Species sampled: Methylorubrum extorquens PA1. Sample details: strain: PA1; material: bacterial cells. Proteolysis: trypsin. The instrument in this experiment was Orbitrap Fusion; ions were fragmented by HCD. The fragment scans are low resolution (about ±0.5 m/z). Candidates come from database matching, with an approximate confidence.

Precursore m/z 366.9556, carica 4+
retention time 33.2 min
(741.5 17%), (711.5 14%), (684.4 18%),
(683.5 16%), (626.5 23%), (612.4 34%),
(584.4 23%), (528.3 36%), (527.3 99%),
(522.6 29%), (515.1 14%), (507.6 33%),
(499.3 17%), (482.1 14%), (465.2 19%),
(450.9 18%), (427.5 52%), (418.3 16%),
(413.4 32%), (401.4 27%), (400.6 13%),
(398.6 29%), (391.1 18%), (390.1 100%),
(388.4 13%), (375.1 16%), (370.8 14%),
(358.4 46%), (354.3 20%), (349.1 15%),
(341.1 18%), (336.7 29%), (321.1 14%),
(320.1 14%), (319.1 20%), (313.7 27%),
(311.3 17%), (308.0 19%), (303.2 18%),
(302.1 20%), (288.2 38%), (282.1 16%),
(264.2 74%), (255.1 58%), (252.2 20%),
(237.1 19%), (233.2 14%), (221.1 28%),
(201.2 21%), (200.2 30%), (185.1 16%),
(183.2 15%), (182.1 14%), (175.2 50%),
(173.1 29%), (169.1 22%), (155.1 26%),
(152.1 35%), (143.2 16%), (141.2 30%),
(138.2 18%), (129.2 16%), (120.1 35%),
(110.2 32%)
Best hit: NLDRLGGLVHSQR [99%]
Calculated monoisotopic mass: 1463.7957 Da
Mass error: -1.6 ppm
Precursor neutral mass: 1463.793 Da
Peak annotations: immonium H (110.2), y2^2+ (152.1), y1 (175.2), a2 (200.2), y4^2+ (264.2), y3 (390.1), y3 iso1 (391.1), y11^3+ (413.4), y8^2+ (427.5), b4 (499.3), y4 (527.3), y4 iso1 (528.3), b5 (612.4), y5 (626.5)